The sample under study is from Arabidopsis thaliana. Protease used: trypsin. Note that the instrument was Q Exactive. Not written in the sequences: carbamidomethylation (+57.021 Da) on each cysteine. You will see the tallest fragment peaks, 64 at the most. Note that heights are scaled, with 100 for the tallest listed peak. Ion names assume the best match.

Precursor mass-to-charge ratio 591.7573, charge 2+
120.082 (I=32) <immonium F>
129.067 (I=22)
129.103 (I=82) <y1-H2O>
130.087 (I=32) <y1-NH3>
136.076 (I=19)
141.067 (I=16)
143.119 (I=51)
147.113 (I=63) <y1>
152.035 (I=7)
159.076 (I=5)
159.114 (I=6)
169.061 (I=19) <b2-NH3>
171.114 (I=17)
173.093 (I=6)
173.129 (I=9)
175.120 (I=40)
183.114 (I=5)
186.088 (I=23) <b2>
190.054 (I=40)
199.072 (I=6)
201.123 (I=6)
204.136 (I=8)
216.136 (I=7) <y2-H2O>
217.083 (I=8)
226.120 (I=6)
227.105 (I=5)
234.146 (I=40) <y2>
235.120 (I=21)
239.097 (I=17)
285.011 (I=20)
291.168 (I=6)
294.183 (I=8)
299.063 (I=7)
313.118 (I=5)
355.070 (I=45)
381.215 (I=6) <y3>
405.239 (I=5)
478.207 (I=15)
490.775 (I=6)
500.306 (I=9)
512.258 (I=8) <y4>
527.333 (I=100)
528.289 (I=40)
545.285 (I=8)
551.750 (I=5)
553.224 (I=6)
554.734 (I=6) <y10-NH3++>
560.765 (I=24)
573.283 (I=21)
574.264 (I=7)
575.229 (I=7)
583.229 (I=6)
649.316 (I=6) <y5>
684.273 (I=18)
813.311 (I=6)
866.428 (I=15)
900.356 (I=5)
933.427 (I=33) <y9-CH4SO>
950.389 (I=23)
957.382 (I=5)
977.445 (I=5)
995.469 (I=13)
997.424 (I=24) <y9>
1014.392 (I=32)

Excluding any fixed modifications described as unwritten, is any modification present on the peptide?
Yes. Modification list: oxidation on M6.

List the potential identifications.
GQGGSM[Oxidation]HMFSK
Reliability: high, 99%

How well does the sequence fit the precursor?
We calculate m/z 591.7552, so the error is +3.6 ppm.

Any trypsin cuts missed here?
Count: 0.